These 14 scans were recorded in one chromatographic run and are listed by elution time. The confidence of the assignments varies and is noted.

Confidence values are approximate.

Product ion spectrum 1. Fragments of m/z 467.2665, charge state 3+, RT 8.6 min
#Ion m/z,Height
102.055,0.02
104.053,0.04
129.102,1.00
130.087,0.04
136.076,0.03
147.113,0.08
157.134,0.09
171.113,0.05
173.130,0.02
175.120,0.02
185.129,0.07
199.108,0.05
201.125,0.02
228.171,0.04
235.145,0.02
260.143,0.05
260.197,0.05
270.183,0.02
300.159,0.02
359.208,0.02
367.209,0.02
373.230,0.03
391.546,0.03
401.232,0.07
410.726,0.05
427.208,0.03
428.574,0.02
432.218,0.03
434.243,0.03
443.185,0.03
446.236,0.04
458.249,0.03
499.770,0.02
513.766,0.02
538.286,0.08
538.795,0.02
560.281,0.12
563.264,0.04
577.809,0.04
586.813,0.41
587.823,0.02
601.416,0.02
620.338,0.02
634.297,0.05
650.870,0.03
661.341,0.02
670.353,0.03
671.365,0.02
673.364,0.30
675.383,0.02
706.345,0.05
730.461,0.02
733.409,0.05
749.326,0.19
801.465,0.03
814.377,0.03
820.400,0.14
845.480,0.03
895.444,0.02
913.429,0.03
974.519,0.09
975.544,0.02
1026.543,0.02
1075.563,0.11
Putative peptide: VKPTEDENKVLK 0.99
PTMs: none; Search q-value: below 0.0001; Protein: UPF0201 protein MMP1071 (MMP1071, Q6LYC0); Species: Methanococcus maripaludis
Annotated peaks:
mz,ion
147.113,y1 +K
260.197,y2 +L
845.480,y7
974.519,y8 +E
1075.563,y9 +T
538.286,y9^2+
586.813,y10^2+ +P
391.546,y10^3+
434.243,y11^3+ +K
228.171,b2 +VK
913.429,b8
129.102,y1-H2O
130.087,y1-NH3
577.809,y10-H2O^2+
102.055,imm. E
Looks chimeric with: IADAMNNGK (2+), giving b2 185.129, y4 432.218, y5 563.264, y6 634.297, y7 749.326

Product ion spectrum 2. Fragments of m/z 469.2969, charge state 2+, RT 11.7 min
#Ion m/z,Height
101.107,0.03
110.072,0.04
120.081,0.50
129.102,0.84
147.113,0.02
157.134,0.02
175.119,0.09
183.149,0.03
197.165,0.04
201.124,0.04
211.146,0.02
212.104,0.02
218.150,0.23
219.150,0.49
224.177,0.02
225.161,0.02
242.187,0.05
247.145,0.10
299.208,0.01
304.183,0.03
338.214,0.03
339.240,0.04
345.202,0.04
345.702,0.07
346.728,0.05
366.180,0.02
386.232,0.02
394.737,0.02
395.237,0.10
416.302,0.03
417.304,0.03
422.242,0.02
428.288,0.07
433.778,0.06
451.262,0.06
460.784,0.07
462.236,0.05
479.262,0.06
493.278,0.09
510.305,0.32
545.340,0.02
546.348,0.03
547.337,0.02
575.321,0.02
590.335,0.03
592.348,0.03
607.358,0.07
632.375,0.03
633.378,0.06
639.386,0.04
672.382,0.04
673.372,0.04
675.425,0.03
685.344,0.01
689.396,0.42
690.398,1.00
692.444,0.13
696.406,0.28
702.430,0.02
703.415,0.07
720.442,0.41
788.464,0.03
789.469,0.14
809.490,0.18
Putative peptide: KLGPNPIKA 0.99
PTMs: none; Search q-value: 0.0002; Protein: F420-non-reducing hydrogenase vhu iron-sulfur subunit D (vhuD, Q6LWL3); Species: Methanococcus maripaludis
Annotated peaks:
mz,ion
218.150,y2 +KA
428.288,y4 +PI
639.386,y6 +PN
696.406,y7 +G
809.490,y8 +L
242.187,b2 +KL
299.208,b3 +G
510.305,b5 +PN
607.358,b6 +P
304.183,b6^2+
720.442,b7 +I
201.124,y2-NH3
224.177,b2-H2O
225.161,b2-NH3
493.278,b5-NH3
247.145,b5-NH3^2+
590.335,b6-NH3
702.430,b7-H2O
703.415,b7-NH3
101.107,a1
692.444,a7
460.784,precursor-NH3^2+
339.240,PIK internal
366.180,GPNP internal
422.242,PNPI internal
Looks chimeric with: FVGSELKR (2+), giving y1 175.119, y3 416.302, y4 545.340, y5 632.375, y6 689.396, y7 788.464

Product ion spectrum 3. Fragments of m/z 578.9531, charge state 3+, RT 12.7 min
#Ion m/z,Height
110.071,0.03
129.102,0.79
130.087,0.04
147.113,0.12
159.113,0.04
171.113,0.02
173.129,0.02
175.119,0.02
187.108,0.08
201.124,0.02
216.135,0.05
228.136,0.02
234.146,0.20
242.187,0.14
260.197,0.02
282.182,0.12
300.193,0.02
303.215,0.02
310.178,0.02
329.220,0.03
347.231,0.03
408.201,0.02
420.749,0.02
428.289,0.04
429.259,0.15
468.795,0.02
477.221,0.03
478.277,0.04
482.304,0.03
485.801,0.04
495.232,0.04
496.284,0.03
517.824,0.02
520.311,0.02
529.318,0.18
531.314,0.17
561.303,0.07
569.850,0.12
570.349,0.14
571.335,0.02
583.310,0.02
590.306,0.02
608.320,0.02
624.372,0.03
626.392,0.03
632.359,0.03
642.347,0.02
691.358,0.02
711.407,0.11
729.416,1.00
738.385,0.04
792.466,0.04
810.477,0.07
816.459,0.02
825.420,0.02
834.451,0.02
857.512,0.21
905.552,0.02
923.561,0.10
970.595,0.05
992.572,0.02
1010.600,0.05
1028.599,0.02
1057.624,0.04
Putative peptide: HGNVSITSNSGSANVYK 0.90
PTMs: none; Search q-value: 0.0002; Protein: Anthranilate phosphoribosyltransferase (trpD, Q6LYI4); Species: Methanococcus maripaludis
Annotated peaks:
mz,ion
147.113,y1 +K
310.178,y2 +Y
738.385,y7
825.420,y8 +S
408.201,b4
495.232,b5 +S
608.320,b6 +I
129.102,y1-H2O
130.087,y1-NH3
477.221,b5-H2O
590.306,b6-H2O
691.358,b7-H2O
110.071,imm. H
Looks chimeric with: VSIKPTPSISK (2+), giving b2 187.108, y2 234.146, b3 300.193, y3 347.231, b4 428.289, y5 531.314, b6 626.392, y7 729.416, b8 810.477, y8 857.512, b9 923.561, y9 970.595, b10 1010.600, y10 1057.624

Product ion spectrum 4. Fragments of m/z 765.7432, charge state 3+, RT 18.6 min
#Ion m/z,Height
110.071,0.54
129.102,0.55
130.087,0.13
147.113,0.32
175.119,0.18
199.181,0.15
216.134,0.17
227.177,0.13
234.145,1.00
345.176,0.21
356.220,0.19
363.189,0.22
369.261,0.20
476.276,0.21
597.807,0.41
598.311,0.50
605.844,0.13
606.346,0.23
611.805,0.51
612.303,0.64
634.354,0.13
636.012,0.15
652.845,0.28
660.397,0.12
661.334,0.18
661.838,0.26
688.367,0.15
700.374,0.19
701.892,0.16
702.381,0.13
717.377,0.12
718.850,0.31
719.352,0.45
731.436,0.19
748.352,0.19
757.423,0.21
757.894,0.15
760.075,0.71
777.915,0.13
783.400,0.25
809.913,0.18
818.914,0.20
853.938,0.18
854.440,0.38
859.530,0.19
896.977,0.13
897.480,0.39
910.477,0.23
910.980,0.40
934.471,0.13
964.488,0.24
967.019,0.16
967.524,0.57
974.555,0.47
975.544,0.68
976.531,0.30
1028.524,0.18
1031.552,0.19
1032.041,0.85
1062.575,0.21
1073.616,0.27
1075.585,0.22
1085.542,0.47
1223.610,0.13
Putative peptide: VLRPSQSEMGHVDKAALLESK 0.99
PTMs: none; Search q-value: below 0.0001; Protein: Glutamyl-tRNA(Gln) amidotransferase subunit E (gatE, Q6LXT2); Species: Methanococcus maripaludis
Annotated peaks:
mz,ion
147.113,y1 +K
234.145,y2 +S
363.189,y3 +E
476.276,y4 +L
660.397,y6 +AL
731.436,y7 +A
859.530,y8 +K
974.555,y9 +D
1073.616,y10 +V
605.844,y11^2+ +H
634.354,y12^2+ +G
369.261,b3 +VLR
897.480,b8
1028.524,b9 +M
1085.542,b10 +G
611.805,b11^2+ +H
661.334,b12^2+ +V
718.850,b13^2+ +D
853.938,b16^2+ +KAA
910.477,b17^2+ +L
967.019,b18^2+ +L
1031.552,b19^2+ +E
129.102,y1-H2O
130.087,y1-NH3
216.134,y2-H2O
345.176,y3-H2O
809.913,b15-NH3^2+
760.075,precursor-NH3^3+
199.181,LL-CO internal
227.177,LL internal
356.220,LLE internal
110.071,imm. H
612.303,b11^2+ M+1
661.838,b12^2+ M+1
719.352,b13^2+ M+1
910.980,b17^2+ M+1

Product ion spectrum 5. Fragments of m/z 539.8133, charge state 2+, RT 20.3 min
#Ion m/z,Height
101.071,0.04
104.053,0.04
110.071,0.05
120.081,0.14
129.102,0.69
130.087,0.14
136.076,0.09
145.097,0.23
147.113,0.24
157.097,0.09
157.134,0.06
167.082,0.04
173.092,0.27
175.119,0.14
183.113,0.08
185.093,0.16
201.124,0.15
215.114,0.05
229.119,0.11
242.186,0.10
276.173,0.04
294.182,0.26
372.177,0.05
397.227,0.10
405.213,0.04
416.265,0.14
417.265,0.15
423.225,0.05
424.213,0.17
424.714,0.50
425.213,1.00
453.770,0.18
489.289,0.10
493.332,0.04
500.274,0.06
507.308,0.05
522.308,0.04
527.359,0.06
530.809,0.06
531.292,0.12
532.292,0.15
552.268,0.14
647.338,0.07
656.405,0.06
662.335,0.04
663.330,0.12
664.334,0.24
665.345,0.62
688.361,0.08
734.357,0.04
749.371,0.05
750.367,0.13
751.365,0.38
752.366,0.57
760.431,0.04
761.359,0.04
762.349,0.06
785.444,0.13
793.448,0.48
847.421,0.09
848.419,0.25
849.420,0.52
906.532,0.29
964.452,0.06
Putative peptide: TAIKIEEFK 0.99
PTMs: none; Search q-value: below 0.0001; Protein: CBS domain-containing protein (MMP0278, Q6M0J2); Species: Methanococcus maripaludis
Annotated peaks:
mz,ion
147.113,y1 +K
294.182,y2 +F
423.225,y3 +E
552.268,y4 +E
793.448,y6 +KI
397.227,y6^2+
906.532,y7 +I
453.770,y7^2+
489.289,y8^2+ +A
173.092,b2 +TA
527.359,b5 +IKI
656.405,b6 +E
785.444,b7 +E
129.102,y1-H2O
130.087,y1-NH3
276.173,y2-H2O
405.213,y3-H2O
647.338,y5-H2O
145.097,a2
530.809,precursor-H2O^2+
372.177,IEE internal
500.274,KIEE internal
120.081,imm. F

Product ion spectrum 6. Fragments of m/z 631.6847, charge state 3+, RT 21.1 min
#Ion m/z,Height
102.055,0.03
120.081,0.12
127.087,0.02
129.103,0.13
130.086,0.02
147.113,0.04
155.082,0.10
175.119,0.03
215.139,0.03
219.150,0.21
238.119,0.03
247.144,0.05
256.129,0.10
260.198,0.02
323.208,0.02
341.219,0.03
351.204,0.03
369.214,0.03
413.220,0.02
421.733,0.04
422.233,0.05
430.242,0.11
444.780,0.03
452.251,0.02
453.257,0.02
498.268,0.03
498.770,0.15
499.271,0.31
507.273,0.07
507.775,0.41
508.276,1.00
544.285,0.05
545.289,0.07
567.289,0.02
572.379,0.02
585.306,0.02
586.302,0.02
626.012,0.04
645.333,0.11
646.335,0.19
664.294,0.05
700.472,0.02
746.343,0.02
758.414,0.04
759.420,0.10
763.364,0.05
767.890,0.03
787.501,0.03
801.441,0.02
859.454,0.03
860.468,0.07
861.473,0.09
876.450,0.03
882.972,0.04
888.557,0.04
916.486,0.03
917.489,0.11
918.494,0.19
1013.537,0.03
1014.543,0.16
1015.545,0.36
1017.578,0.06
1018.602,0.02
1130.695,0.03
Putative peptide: KYENEVLETSKVNVLK 0.90
PTMs: none; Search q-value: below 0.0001; Protein: O-phospho-L-seryl-tRNA:Cys-tRNA synthase (MMP1240, Q6LXV6); Species: Methanococcus maripaludis
Annotated peaks:
mz,ion
147.113,y1 +K
260.198,y2 +L
572.379,y5 +VNV
700.472,y6 +K
787.501,y7 +S
888.557,y8 +T
444.780,y8^2+
801.441,y14^2+
882.972,y15^2+ +Y
664.294,b5
763.364,b6 +V
876.450,b7 +L
767.890,b13^2+
129.103,y1-H2O
130.086,y1-NH3
746.343,b6-NH3
626.012,precursor-NH3^3+
102.055,imm. E
Looks chimeric with: FVPGTLTNPSAR (2+), giving y1 175.119, b2 247.144, y4 430.242, y5 544.285, y6 645.333, y7 758.414, y9 916.486, y10 1013.537

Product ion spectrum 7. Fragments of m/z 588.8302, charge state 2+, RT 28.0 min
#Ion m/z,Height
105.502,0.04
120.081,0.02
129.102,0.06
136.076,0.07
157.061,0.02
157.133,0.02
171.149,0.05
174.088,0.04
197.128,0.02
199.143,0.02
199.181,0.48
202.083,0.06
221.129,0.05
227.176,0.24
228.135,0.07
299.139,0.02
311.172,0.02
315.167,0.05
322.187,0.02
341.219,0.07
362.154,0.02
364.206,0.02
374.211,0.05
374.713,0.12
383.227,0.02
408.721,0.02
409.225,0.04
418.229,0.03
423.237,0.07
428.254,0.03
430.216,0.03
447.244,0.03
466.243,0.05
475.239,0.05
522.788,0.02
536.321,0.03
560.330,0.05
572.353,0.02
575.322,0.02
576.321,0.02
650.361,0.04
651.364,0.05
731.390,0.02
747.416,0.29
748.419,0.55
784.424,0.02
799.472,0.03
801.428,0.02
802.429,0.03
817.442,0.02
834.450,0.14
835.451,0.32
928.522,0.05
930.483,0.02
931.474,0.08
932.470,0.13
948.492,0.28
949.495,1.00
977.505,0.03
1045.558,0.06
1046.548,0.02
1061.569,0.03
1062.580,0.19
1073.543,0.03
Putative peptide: TFENLQLVGR 0.55; other 0.45
Annotated peaks:
mz,ion
572.353,y5
799.472,y7 +NL
928.522,y8 +E
221.129,a2
120.081,imm. F

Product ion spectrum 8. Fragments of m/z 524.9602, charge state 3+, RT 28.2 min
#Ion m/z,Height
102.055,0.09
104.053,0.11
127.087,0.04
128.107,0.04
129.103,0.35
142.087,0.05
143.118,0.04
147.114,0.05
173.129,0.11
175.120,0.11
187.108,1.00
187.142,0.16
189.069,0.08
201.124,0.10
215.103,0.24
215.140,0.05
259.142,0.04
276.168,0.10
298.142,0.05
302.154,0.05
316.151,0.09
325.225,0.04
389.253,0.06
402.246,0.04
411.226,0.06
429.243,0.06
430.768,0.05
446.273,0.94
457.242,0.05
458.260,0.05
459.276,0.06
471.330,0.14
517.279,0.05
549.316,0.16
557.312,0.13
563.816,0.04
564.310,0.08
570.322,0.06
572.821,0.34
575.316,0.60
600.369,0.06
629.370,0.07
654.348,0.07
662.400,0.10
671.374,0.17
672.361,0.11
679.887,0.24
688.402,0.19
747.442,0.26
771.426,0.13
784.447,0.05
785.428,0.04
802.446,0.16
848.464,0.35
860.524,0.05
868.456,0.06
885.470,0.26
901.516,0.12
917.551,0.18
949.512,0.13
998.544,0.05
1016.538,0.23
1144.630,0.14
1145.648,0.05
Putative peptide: DVTIKDVNLEGITR 0.99
PTMs: none; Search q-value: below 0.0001; Protein: Homoserine dehydrogenase (hom, Q6LWK7); Species: Methanococcus maripaludis
Annotated peaks:
mz,ion
175.120,y1 +R
276.168,y2 +T
389.253,y3 +I
446.273,y4 +G
575.316,y5 +E
688.402,y6 +L
802.446,y7 +N
901.516,y8 +V
1016.538,y9 +D
1144.630,y10 +K
572.821,y10^2+
629.370,y11^2+ +I
679.887,y12^2+ +T
215.103,b2 +DV
316.151,b3 +T
672.361,b6 +IKD
771.426,b7 +V
885.470,b8 +N
998.544,b9 +L
564.310,b10^2+ +E
259.142,y2-NH3
557.312,y5-H2O
671.374,y6-NH3
785.428,y7-NH3
563.816,y10-H2O^2+
298.142,b3-H2O
411.226,b4-H2O
654.348,b6-H2O
187.108,a2
173.129,VT-CO internal
201.124,VT internal
215.140,TI internal
457.242,KDVN internal
458.260,TIKD internal
102.055,imm. E

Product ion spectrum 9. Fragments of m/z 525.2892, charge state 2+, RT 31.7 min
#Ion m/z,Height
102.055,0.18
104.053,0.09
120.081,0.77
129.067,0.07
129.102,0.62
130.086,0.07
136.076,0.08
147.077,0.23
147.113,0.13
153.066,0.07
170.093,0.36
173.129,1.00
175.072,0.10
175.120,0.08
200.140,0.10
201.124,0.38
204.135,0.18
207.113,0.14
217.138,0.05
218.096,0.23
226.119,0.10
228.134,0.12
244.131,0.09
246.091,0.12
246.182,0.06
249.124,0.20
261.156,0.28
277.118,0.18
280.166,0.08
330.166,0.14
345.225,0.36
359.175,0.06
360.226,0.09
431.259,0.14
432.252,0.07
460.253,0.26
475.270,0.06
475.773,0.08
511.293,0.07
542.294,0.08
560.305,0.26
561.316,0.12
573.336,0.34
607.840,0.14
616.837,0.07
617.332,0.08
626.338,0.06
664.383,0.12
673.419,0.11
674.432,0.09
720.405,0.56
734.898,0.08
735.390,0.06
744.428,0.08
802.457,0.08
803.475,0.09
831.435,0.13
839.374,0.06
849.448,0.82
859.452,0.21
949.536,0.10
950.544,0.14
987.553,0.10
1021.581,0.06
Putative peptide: SLEFIDGIR 0.99
PTMs: none; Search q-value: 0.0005; Protein: Pyruvate kinase (MMP1605, Q6LWU9); Species: Methanococcus maripaludis
Annotated peaks:
mz,ion
175.120,y1 +R
345.225,y3 +GI
460.253,y4 +D
573.336,y5 +I
720.405,y6 +F
849.448,y7 +E
201.124,b2 +SL
330.166,b3 +E
831.435,y7-H2O
173.129,a2
249.124,EF-CO internal
277.118,EF internal
102.055,imm. E
120.081,imm. F

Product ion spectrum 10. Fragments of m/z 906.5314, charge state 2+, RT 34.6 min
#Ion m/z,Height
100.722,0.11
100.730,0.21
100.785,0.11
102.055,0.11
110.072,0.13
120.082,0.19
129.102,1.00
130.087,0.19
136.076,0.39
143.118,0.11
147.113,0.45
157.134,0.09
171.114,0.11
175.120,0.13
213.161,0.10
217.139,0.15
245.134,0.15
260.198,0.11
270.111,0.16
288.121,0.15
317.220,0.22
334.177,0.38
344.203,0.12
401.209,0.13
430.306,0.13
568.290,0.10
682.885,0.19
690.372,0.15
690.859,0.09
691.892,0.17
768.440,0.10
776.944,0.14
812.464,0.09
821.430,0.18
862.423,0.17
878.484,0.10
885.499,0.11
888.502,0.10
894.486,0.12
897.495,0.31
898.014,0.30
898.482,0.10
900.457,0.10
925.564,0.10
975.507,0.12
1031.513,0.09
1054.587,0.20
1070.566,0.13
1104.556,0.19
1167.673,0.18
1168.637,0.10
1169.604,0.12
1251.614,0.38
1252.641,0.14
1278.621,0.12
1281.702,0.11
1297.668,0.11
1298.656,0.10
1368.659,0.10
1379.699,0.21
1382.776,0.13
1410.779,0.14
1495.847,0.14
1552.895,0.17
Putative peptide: LRGVGLSEIELNTLGIK 0.90
PTMs: none; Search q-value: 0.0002; Protein: Archaeal glutamate synthase [NADPH] (gltB, Q6M137); Species: Methanococcus maripaludis
Annotated peaks:
mz,ion
147.113,y1 +K
260.198,y2 +I
317.220,y3 +G
430.306,y4 +L
812.464,b8
925.564,b9 +I
1054.587,b10 +E
1167.673,b11 +L
1281.702,b12 +N
1382.776,b13 +T
691.892,b13^2+
1495.847,b14 +L
1552.895,b15 +G
776.944,b15^2+
129.102,y1-H2O
130.087,y1-NH3
682.885,b13-H2O^2+
768.440,b15-NH3^2+
898.014,precursor-NH3^2+
102.055,imm. E

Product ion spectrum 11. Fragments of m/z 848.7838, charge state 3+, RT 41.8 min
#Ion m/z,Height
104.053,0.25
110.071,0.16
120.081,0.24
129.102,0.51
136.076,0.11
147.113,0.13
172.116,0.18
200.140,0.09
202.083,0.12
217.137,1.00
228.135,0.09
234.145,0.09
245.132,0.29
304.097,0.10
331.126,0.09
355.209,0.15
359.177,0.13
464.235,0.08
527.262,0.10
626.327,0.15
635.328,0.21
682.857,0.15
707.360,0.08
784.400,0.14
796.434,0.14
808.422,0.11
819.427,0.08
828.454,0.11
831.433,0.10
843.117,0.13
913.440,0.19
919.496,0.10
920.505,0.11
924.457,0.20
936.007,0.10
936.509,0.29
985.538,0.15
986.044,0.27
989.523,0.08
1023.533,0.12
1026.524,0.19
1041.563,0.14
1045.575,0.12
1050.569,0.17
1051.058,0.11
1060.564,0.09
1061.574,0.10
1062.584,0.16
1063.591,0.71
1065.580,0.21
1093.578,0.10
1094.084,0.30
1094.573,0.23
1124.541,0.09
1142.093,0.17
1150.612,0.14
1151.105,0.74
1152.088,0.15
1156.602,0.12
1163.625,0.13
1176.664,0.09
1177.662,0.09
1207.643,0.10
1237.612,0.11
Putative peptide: MINSEVTDLVEHLPGIAVVGDHAK 0.90
PTMs: none; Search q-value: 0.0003; Protein: Phosphoesterase, RecJ-like:RNA binding S1:OB-fold nucleic acid binding domain Related protein (MMP1314, Q6LXN5); Species: Methanococcus maripaludis
Annotated peaks:
mz,ion
147.113,y1 +K
355.209,y3 +HA
527.262,y5 +GD
626.327,y6 +V
796.434,y8 +AV
1063.591,y11 +PGI
1176.664,y12 +L
936.007,y18^2+
985.538,y19^2+ +V
1093.578,y21^2+ +SE
1150.612,y22^2+ +N
245.132,b2 +MI
359.177,b3 +N
129.102,y1-H2O
200.140,y2-H2O
1045.575,y11-H2O
1041.563,y20-NH3^2+
1142.093,y22-NH3^2+
217.137,a2
331.126,NSE internal
104.053,imm. M
110.071,imm. H
986.044,y19^2+ M+1
1177.662,y12 M+1
Looks chimeric with: RNAEVVDEIKDITELLKDTESK (3+), giving y2 234.145, y4 464.235, y6 707.360, b7 784.400, b8 913.440, b9 1026.524, y10 1163.625

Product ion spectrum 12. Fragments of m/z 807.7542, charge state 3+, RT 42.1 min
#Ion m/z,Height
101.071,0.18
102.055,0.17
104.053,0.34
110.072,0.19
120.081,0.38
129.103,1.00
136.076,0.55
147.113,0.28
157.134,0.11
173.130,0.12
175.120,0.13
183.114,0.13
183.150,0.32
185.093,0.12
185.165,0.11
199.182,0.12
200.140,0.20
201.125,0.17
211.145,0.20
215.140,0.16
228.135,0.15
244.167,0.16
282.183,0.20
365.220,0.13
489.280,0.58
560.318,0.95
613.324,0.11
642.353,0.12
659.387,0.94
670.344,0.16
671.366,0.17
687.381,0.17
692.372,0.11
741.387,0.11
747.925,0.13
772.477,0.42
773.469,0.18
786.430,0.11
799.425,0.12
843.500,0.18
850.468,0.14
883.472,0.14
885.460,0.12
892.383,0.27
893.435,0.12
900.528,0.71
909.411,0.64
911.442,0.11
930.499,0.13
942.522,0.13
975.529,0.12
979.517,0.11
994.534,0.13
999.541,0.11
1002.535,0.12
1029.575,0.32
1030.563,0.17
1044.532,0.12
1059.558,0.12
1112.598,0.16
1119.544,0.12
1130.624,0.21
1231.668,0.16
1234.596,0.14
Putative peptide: YAQGEFNVPLATTEGALVASINR 0.99
PTMs: none; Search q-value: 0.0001; Protein: 3-hydroxy-3-methylglutaryl coenzyme A reductase (hmgA, Q6M131); Species: Methanococcus maripaludis
Annotated peaks:
mz,ion
175.120,y1 +R
489.280,y4 +SIN
560.318,y5 +A
659.387,y6 +V
772.477,y7 +L
843.500,y8 +A
900.528,y9 +G
1029.575,y10 +E
1130.624,y11 +T
1231.668,y12 +T
909.411,b8
1119.544,b10 +PL
642.353,y6-NH3
1112.598,y11-H2O
747.925,y15-H2O^2+
892.383,b8-NH3
173.130,SI-CO internal
183.114,SI-H2O internal
183.150,PL-CO internal
200.140,IN-CO internal
201.125,SI internal
211.145,PL internal
228.135,IN internal
282.183,PLA internal
613.324,PLATTE internal
101.071,imm. Q
102.055,imm. E
120.081,imm. F
136.076,imm. Y

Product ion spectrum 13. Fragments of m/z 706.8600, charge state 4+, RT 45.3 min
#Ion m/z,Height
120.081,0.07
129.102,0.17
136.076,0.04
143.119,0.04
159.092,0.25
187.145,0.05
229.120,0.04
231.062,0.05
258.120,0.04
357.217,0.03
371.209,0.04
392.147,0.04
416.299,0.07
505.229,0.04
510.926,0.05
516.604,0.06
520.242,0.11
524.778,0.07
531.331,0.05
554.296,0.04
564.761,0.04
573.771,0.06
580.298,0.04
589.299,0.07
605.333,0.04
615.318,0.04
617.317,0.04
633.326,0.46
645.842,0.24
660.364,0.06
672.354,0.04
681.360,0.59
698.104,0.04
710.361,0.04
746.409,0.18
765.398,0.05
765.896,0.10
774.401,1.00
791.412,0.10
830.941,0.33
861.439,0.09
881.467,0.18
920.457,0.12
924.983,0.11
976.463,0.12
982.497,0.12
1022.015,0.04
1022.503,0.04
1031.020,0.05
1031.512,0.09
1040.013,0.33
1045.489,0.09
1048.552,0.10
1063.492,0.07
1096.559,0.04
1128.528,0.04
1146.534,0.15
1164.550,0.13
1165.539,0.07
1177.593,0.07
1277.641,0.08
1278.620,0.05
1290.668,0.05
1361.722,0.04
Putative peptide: KDFELIDDSTLWALEKEMEDRLK 0.99
PTMs: none; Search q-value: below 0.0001; Protein: A-type ATP synthase subunit E (atpE, Q6LYF0); Species: Methanococcus maripaludis
Annotated peaks:
mz,ion
416.299,y3 +RLK
531.331,y4 +D
660.364,y5 +E
791.412,y6 +M
920.457,y7 +E
1048.552,y8 +K
524.778,y8^2+
1177.593,y9 +E
589.299,y9^2+
1290.668,y10 +L
645.842,y10^2+
1361.722,y11 +A
681.360,y11^2+
774.401,y12^2+ +W
516.604,y12^3+
830.941,y13^2+ +L
554.296,y13^3+
881.467,y14^2+ +T
924.983,y15^2+ +S
982.497,y16^2+ +D
1040.013,y17^2+ +D
1096.559,y18^2+ +I
520.242,b4
633.326,b5 +L
746.409,b6 +I
861.439,b7 +D
976.463,b8 +D
1063.492,b9 +S
1164.550,b10 +T
1277.641,b11 +L
129.102,y1-H2O
1031.512,y8-NH3
580.298,y9-H2O^2+
672.354,y11-H2O^2+
765.398,y12-H2O^2+
765.896,y12-NH3^2+
615.318,b5-H2O
1045.489,b9-H2O
1146.534,b10-H2O
573.771,b10-H2O^2+
605.333,a5
229.120,ID internal
231.062,DD internal
371.209,LWA internal
392.147,DFE internal
505.229,DFEL internal
120.081,imm. F
159.092,imm. W

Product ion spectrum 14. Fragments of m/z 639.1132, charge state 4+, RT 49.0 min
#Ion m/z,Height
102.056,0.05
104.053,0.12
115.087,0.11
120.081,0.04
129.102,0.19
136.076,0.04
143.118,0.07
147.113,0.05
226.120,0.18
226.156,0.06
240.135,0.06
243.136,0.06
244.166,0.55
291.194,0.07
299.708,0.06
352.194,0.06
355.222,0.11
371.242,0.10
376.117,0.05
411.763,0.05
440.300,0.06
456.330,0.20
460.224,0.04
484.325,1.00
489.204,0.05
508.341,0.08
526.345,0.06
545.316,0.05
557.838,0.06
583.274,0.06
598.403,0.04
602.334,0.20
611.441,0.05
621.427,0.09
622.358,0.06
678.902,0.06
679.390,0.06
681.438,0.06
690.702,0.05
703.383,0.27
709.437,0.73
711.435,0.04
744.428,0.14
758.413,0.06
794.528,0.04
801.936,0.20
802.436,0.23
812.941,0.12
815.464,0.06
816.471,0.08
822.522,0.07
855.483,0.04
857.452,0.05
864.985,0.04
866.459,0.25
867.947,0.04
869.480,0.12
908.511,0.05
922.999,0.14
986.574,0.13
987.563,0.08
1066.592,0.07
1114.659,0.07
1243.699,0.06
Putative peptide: RLTIPQIEDMIEKGLITGGMIPK 0.99
PTMs: none; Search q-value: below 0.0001; Protein: Acetylglutamate kinase (argB, Q6M154); Species: Methanococcus maripaludis
Annotated peaks:
mz,ion
147.113,y1 +K
244.166,y2 +P
545.316,y5 +GMI
602.334,y6 +G
703.383,y7 +T
352.194,y7^2+
816.471,y8 +I
986.574,y10 +GL
1114.659,y11 +K
557.838,y11^2+
1243.699,y12 +E
622.358,y12^2+
678.902,y13^2+ +I
744.428,y14^2+ +M
801.936,y15^2+ +D
866.459,y16^2+ +E
922.999,y17^2+ +I
690.702,y19^3+ +PQ
371.242,b3 +RLT
484.325,b4 +I
291.194,b5^2+ +P
709.437,b6 +Q
355.222,b6^2+
822.522,b7 +I
411.763,b7^2+
1066.592,b9 +ED
812.941,b14^2+
869.480,b15^2+ +L
129.102,y1-H2O
226.156,y2-H2O
857.452,y16-H2O^2+
456.330,a4
681.438,a6
794.528,a7
226.120,PQ internal
243.136,IE internal
376.117,EDM internal
489.204,IEDM internal
583.274,PQIED internal
102.056,imm. E
104.053,imm. M
802.436,y15^2+ M+1

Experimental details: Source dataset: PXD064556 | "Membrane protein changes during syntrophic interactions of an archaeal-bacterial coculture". The study covers Nitratidesulfovibrio vulgaris str. Hildenborough and Methanococcus maripaludis S2. Recorded for this sample: treatment: monoculture; material: whole cells; medium: CCMA medium, anaerobic, 37 °C; time: stationary phase. Digestion of the proteins employed trypsin. Data were collected with HCD fragmentation on Orbitrap Exploris 480.